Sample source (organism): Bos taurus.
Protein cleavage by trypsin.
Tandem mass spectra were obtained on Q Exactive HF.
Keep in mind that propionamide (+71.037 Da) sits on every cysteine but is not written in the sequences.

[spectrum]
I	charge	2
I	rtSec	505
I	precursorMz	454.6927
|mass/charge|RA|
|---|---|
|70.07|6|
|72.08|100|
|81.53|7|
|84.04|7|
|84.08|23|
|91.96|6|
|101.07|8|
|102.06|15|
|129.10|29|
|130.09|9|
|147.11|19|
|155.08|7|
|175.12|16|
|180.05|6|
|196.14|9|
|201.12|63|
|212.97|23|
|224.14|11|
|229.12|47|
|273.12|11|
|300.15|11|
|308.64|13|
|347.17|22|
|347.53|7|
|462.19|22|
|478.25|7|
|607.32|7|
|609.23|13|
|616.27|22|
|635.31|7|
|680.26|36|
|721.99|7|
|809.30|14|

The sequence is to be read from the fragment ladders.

A neutral mass of 907.371 Da follows from the precursor at m/z 454.6927 with charge 2+.

y series | from C-terminus | start H2O + H+ (19.018):
y1 175.12: +156.10 = R
y3 347.17: +172.05 = a gap (could be D + G, in either order)
y4 462.19: +115.02 = D
y5 609.23: +147.04 = M(+15.99)
y6 680.26: +71.03 = A
y7 809.30: +129.04 = E
Delta (MH+ - last y): 99.08 = V

b ions in order from the N-terminus, measured from a proton (1.007):
b2 229.12: +228.11 = a gap (could be D + L/I, or E + V, or M + P, in either order)
b3 300.15: +71.03 = A

These singly charged ions give only part of the sequence: VEAM[Oxidation]D[gap 172.05]R.

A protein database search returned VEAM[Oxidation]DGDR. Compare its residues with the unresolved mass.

Gap 172.05 -> GD (172.048)
Calculated mass 907.371 Da; observed 907.371 Da.

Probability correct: 0.99
Peak assignments: 175.12 = y1, 347.17 = y3, 462.19 = y4, 609.23 = y5, 680.26 = y6, 809.30 = y7, 229.12 = b2, 300.15 = b3, 273.12 = y2-17, 616.27 = y6-64, 201.12 = a2, 72.08 = V immonium, 84.04 = E-18 immonium, 102.06 = E immonium